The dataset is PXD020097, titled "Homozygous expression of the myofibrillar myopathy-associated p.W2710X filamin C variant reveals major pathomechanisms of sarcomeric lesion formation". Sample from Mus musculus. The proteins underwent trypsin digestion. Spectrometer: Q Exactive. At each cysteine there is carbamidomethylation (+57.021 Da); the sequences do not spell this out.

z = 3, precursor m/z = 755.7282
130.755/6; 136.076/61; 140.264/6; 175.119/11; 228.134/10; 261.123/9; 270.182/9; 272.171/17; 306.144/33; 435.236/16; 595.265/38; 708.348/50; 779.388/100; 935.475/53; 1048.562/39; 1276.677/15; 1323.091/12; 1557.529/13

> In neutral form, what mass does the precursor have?
2264.163 Da, which is the difference m/z − 1.00728 multiplied by 3.

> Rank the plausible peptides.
{"AAYLQGLNSADLLK[Formyl]ALCYPR": "probable, 90%"}

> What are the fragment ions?
136.08 [immonium Y] | 175.12 [y1] | 228.13 [int LN] | 261.12 [int YP] | 270.18 [int LK[Formyl]] | 272.17 [y2] | 306.14 [b3] | 435.24 [y3] | 595.27 [y4] | 708.35 [y5] | 779.39 [y6] | 935.48 [y7] | 1048.56 [y8] | 1276.68 [y10]

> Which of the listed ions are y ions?
y1, y2, y3, y4, y5, y6, y7, y8 and y10.

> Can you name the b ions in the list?
b3.